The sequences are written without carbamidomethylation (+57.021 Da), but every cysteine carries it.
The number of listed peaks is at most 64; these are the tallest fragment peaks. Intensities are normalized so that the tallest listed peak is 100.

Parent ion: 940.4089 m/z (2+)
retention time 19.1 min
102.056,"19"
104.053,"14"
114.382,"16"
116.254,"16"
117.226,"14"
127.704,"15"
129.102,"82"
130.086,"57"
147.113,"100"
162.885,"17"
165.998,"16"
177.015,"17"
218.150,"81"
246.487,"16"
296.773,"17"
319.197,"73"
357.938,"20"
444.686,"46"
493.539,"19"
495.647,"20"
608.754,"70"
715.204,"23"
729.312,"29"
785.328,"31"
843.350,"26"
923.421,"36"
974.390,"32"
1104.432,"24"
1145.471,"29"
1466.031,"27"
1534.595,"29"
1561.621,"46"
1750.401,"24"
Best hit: AERDEQNMGNASEETAK
Match probability: 99%
Formula: C72H118N24O33S
Error: +1.0 ppm
Bonds covered: 8 of 16
Annotation: 102.056: imm(E), 104.053: imm(M), 129.102: y1-H2O, 130.086: y1-NH3, 147.113: y1, 218.150: y2, 319.197: y3, 608.754: b11(2+), 729.312: b6, 843.350: b7, 974.390: b8, 1145.471: b10, 1561.621: b14

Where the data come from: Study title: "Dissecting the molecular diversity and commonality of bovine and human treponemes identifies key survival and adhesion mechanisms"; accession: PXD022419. Recorded for this sample: material: cell pellet. Digestion: trypsin. The spectra were recorded on Q Exactive.